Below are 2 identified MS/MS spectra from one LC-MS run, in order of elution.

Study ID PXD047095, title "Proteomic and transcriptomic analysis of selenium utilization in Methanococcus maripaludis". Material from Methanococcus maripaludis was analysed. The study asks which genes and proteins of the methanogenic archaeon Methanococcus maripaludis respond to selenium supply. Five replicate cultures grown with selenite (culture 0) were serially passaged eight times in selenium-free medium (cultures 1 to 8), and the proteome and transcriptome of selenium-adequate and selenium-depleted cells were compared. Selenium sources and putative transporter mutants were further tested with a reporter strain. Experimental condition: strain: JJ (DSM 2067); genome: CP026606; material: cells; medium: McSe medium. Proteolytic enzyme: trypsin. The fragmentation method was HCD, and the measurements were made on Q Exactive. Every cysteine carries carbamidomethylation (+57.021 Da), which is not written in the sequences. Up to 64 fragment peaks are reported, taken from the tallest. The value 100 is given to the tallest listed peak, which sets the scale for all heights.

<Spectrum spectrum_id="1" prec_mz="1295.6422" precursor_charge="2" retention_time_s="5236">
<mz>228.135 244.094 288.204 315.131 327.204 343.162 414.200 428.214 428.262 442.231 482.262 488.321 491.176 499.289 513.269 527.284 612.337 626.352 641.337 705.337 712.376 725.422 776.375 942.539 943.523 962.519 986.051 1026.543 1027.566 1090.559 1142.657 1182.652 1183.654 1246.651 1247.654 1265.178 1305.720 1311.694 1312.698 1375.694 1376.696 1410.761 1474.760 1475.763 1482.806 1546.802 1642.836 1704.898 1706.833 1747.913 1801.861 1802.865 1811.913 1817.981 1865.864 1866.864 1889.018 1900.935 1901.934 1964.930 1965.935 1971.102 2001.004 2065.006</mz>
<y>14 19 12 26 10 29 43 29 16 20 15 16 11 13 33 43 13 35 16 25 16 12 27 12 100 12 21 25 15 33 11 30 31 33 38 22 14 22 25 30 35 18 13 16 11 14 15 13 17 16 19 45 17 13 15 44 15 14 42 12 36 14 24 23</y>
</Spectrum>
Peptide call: AIDGAVVVCCAVEGVM(ox)PQTETVLR [high]
Molecular formula: C108H184N30O37S3; Source protein: Elongation factor 2 (fusA, Q6LXI2); Residues: 111-134; Order not fixed by the main ion series: A1-A5, C9-A11, G14-V15, P17-E20, T21-V22, L23-R24
Matched peaks: 288.204 y2, 488.321 y4, 943.523 y8, 1090.559 y9, 1246.651 y11, 1375.694 y12, 1474.760 y13, 1865.864 y16, 1964.930 y17, 428.214 b5, 527.284 b6, 626.352 b7, 725.422 b8, 1182.652 y11-CH4SO, 1311.694 y12-CH4SO, 1410.761 y13-CH4SO, 1801.861 y16-CH4SO, 1900.935 y17-CH4SO, 499.289 a6, 228.135 internal-GAV, 244.094 internal-DGA, 327.204 internal-GAVV, 343.162 internal-DGAV, 491.176 internal-VCCA, 1183.654 y11-CH4SO iso1, 1247.654 y11 iso1, 1312.698 y12-CH4SO iso1, 1376.696 y12 iso1, 1475.763 y13 iso1

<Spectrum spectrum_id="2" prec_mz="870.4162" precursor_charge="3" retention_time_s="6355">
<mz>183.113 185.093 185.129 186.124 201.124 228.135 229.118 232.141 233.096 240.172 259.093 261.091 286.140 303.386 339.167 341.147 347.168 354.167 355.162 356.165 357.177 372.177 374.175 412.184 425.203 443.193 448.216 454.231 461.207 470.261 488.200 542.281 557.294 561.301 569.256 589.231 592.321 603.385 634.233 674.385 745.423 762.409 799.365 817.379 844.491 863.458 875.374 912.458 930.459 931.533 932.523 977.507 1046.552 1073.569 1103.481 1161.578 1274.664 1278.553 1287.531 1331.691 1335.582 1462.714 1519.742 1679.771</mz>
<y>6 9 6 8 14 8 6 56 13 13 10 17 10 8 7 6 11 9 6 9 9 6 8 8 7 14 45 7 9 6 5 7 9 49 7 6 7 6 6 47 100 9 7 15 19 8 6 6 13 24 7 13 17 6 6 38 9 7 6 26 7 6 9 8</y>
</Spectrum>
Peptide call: EMLSPTSAICGMGLDDSVALITDGR [very high]
Molecular formula: C107H181N29O40S3; Source protein: Dihydroxy-acid dehydratase (ilvD, Q6M0F3); Residues: 440-464; Order not fixed by the main ion series: E1-M2, P5-A8, D16-S17, G24-R25
Matched peaks: 232.141 y2, 347.168 y3, 448.216 y4, 561.301 y5, 674.385 y6, 745.423 y7, 844.491 y8, 1046.552 y10, 1161.578 y11, 1274.664 y12, 1331.691 y13, 1462.714 y14, 1519.742 y15, 1679.771 y16, 261.091 b2, 374.175 b3, 461.207 b4, 817.379 b8, 930.459 b9, 1278.553 b12, 1335.582 b13, 356.165 b3-H2O, 443.193 b4-H2O, 799.365 b8-H2O, 912.458 b9-H2O, 233.096 a2, 183.113 internal-LS-H2O, 185.093 internal-SP, 185.129 internal-AI, 201.124 internal-LS, 229.118 internal-LD, 286.140 internal-SPT, 357.177 internal-PTSA, 470.261 internal-PTSAI